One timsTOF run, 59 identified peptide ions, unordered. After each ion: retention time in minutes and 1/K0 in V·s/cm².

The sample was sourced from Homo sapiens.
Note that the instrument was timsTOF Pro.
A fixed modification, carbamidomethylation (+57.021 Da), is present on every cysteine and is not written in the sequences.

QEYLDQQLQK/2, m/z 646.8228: 36.3 min, 1/K0 0.959
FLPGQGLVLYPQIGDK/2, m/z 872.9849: 81.0 min, 1/K0 1.117
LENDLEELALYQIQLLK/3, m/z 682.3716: 104.3 min, 1/K0 0.945
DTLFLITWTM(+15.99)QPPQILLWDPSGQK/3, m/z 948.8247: 110.1 min, 1/K0 1.029
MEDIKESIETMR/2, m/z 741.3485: 46.1 min, 1/K0 1.037
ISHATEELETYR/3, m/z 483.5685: 31.5 min, 1/K0 0.810
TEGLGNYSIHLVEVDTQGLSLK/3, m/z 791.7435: 80.5 min, 1/K0 1.049
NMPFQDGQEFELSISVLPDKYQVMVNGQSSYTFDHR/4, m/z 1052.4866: 94.1 min, 1/K0 1.194
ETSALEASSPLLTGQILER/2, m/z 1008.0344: 78.5 min, 1/K0 1.222
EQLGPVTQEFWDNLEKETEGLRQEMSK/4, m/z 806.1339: 100.7 min, 1/K0 0.958
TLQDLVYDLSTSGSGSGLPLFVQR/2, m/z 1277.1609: 104.6 min, 1/K0 1.332
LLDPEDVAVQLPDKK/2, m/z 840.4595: 61.0 min, 1/K0 1.149
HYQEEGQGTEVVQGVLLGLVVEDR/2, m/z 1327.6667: 89.0 min, 1/K0 1.318
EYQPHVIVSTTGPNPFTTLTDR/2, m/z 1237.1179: 71.7 min, 1/K0 1.311
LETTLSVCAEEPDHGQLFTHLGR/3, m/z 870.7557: 63.1 min, 1/K0 1.050
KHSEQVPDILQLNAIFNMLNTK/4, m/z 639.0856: 99.1 min, 1/K0 0.939
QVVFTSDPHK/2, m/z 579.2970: 24.3 min, 1/K0 0.894
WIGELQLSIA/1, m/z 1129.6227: 91.9 min, 1/K0 1.220
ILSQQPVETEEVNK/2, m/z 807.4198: 37.4 min, 1/K0 1.043
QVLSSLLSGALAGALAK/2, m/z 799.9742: 95.5 min, 1/K0 1.086
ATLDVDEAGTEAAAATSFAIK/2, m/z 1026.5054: 74.6 min, 1/K0 1.207
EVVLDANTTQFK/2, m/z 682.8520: 48.8 min, 1/K0 0.968
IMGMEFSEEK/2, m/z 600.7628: 50.5 min, 1/K0 0.930
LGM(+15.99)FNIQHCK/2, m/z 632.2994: 30.7 min, 1/K0 0.967
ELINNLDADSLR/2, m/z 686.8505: 57.7 min, 1/K0 0.985
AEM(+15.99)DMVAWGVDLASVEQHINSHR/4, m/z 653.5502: 79.5 min, 1/K0 0.892
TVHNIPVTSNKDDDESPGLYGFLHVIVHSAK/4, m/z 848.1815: 71.2 min, 1/K0 1.072
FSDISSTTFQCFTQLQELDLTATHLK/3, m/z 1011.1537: 95.4 min, 1/K0 1.172
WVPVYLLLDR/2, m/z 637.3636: 91.5 min, 1/K0 0.945
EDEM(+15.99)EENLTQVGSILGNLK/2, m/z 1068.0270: 83.5 min, 1/K0 1.234
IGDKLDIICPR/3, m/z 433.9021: 47.6 min, 1/K0 0.797
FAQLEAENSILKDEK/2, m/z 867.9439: 50.6 min, 1/K0 1.154
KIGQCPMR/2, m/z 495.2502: 12.0 min, 1/K0 0.820
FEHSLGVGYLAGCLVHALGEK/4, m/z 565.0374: 84.4 min, 1/K0 0.892
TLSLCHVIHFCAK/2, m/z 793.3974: 51.7 min, 1/K0 1.107
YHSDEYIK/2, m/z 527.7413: 18.5 min, 1/K0 0.899
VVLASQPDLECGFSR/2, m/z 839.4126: 58.4 min, 1/K0 1.081
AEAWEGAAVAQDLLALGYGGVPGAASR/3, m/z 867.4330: 102.3 min, 1/K0 0.997
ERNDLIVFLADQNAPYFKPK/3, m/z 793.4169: 77.1 min, 1/K0 1.045
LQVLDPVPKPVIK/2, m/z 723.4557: 57.2 min, 1/K0 1.047
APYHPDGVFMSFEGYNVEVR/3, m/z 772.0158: 74.8 min, 1/K0 0.974
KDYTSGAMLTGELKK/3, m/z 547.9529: 37.2 min, 1/K0 0.864
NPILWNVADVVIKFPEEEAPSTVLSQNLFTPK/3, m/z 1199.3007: 107.3 min, 1/K0 1.157
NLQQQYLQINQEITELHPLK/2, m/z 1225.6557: 79.7 min, 1/K0 1.313
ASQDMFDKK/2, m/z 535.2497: 17.7 min, 1/K0 0.875
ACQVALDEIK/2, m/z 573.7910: 42.0 min, 1/K0 0.910
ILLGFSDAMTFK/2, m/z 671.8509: 82.0 min, 1/K0 0.991
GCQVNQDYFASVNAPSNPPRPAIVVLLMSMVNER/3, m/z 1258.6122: 107.1 min, 1/K0 1.170
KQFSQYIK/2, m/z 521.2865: 25.6 min, 1/K0 0.857
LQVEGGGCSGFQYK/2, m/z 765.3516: 42.6 min, 1/K0 1.012
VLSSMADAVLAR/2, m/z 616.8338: 58.7 min, 1/K0 0.946
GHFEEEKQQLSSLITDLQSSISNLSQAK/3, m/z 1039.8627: 99.1 min, 1/K0 1.110
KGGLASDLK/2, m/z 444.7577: 15.0 min, 1/K0 0.807
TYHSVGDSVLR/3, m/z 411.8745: 29.6 min, 1/K0 0.768
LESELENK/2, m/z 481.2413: 22.6 min, 1/K0 0.823
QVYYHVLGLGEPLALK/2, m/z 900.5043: 72.7 min, 1/K0 1.157
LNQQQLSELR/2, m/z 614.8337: 39.3 min, 1/K0 0.947
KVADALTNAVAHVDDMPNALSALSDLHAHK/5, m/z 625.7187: 80.5 min, 1/K0 0.919
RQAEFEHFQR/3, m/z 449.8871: 21.6 min, 1/K0 0.778